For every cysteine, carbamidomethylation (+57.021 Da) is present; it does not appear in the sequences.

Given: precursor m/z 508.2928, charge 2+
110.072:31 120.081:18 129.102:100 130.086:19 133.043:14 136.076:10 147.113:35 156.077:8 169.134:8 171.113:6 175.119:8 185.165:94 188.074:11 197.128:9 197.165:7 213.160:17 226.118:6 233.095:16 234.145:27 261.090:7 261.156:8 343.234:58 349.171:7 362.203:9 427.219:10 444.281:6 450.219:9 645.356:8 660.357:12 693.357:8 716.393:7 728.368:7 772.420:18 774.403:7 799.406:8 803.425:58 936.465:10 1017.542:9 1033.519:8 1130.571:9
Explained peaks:
y(1) +K	147.113
y(3) +PV	343.234
y(4) +T	444.281
y(6) +NS	645.356
y(7) +A	716.393
y(8) +S	803.425
b(2) +VI	213.160
y(1)-18	129.102
y(1)-17	130.086
a(2)	185.165
internal PV-28	169.134
internal PV	197.128
Peptide call: VISANSTPVK 0.99
PTMs: none
Mass error: +0.1 ppm
Share of listed intensity explained: 58%
Precursor neutral mass: 1014.571 Da

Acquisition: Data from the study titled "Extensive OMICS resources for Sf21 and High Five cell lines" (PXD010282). Organisms in this study: Spodoptera frugiperda and Trichoplusia ni. Protein cleavage by trypsin. The peak lists were processed by MaxQuant, which moves fragments of known charge to their 1+ m/z.